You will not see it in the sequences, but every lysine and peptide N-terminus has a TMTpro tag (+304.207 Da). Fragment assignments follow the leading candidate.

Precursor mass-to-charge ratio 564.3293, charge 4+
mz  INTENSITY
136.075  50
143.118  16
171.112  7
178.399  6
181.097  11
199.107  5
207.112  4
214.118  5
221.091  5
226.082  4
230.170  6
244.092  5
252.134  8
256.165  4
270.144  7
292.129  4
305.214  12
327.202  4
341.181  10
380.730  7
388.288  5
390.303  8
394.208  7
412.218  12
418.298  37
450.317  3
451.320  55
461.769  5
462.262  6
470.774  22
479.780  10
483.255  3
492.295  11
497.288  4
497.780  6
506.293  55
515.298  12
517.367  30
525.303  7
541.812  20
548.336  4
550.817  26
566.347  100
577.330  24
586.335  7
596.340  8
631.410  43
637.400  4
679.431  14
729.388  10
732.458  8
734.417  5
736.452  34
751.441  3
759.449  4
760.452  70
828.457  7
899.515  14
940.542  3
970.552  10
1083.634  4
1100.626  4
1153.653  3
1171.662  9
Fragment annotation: 451.320 (y1 +K), 566.347 (y2 +D), 679.431 (y3 +L), 736.452 (y4 +G), 899.515 (y5 +Y), 970.552 (y6 +A), 1083.634 (y7 +I), 418.298 (b1 +I), 517.367 (b2 +V), 631.410 (b3 +N), 760.452 (b4 +E), 1100.626 (b8), 1171.662 (b9 +A), 548.336 (y2-H2O), 940.542 (b6-H2O), 1153.653 (b9-H2O), 390.303 (a1), 732.458 (a4), 143.118 (internal-GL-CO), 171.112 (internal-GL), 181.097 (internal-PT-H2O), 199.107 (internal-PT), 214.118 (internal-VN), 221.091 (internal-YG), 226.082 (internal-NE-H2O), 244.092 (internal-NE), 252.134 (internal-PTA-H2O), 256.165 (internal-AAI), 270.144 (internal-PTA), 292.129 (internal-AYG), 327.202 (internal-AAAI), 341.181 (internal-PTAA), 412.218 (internal-PTAAA), 525.303 (internal-PTAAAI), 136.075 (imm(Y)), 305.214 (tag ion)
Match: IVNEPTAAAIAYGLDK
Certainty: 99%
Could also be: none in contention
Elemental formula: C90[13C]14H170N20[15N]4O30
Calculated mass: 2253.2866 Da
Error: +0.7 ppm
Explained intensity: 68%
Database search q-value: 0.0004
Source protein: Endoplasmic reticulum chaperone BiP (KAR2, P16474)
Organism: Saccharomyces cerevisiae

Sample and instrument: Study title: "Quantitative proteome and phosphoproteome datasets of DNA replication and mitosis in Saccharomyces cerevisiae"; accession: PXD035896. Sample: Saccharomyces cerevisiae. Cells harvested by centrifugation, rinsed with 20% TCA, digested, TMT-labelled and multiplexed; proteome and phosphopeptide-enriched fractions analysed on Orbitrap Fusion Lumos and Orbitrap Eclipse. Recorded for this sample: strain: W303; material: cells; genotype: wild type; medium: YEPD (yeast extract, peptone, glucose); method: TMT isobaric labelling. The sample was digested using trypsin. The experiment used HCD for fragmentation.